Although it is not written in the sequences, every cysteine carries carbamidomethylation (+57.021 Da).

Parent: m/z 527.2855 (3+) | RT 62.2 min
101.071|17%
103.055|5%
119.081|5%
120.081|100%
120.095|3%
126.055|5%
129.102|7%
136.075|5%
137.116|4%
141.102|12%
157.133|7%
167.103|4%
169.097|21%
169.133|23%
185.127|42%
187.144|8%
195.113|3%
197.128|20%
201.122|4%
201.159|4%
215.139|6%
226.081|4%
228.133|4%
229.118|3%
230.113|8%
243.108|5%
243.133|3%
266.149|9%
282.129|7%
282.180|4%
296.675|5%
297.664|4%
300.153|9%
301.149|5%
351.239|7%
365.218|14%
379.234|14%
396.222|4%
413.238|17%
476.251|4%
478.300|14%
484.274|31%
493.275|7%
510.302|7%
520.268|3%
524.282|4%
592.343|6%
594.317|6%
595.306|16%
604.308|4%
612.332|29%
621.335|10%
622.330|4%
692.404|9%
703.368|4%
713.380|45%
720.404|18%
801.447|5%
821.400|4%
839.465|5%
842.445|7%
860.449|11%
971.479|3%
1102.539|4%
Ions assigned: 185.13 (y1 +R[Label:13C(6)15N(4)]) | 300.15 (y2 +D) | 413.24 (y3 +L) | 484.27 (y4 +A) | 612.33 (y5 +Q) | 713.38 (y6 +T) | 860.45 (y7 +F) | 1102.54 (y9 +NQ) | 197.13 (b2 +VP) | 365.22 (b4 +PA) | 478.30 (b5 +I) | 592.34 (b6 +N) | 720.40 (b7 +Q) | 594.32 (y5-H2O) | 595.31 (y5-NH3) | 297.66 (y5-H2O²⁺) | 842.45 (y7-H2O) | 971.48 (y8-NH3) | 703.37 (b7-NH3) | 169.13 (a2) | 692.40 (a7) | 141.10 (internal PA-CO) | 169.10 (internal PA) | 195.11 (internal PP) | 201.12 (internal LD-CO) | 228.13 (internal IN) | 229.12 (internal LD) | 230.11 (internal TQ) | 243.11 (internal NQ) | 266.15 (internal PPA) | 282.18 (internal PAI) | 301.15 (internal TQA) | 379.23 (internal PPAI) | 396.22 (internal PAIN) | 493.28 (internal PPAIN) | 524.28 (internal PAINQ) | 621.34 (internal PPAINQ) | 101.07 (imm(Q)) | 120.08 (imm(F))
Top hit: VPPAINQFTQALDR[Label:13C(6)15N(4)]
Match confidence: very strong, 99%
Modifications: a heavy SILAC label on R14
Intensity explained: 82%
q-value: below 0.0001
Residues whose order the peaks leave open: V1-P2, P3-A4

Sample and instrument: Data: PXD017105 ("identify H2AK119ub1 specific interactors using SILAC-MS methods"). Sampled organism(s): Homo sapiens. Sample details: strain: HEK293T; material: nuclear extract pull-down; extract: mononucleosome pull-down, in-gel digest; bait: H2AK119ub1 mononucleosome and unmodified H2A mononucleosome mixed. Enzyme used for proteolysis: trypsin. Instrument = Q Exactive; fragmentation = HCD.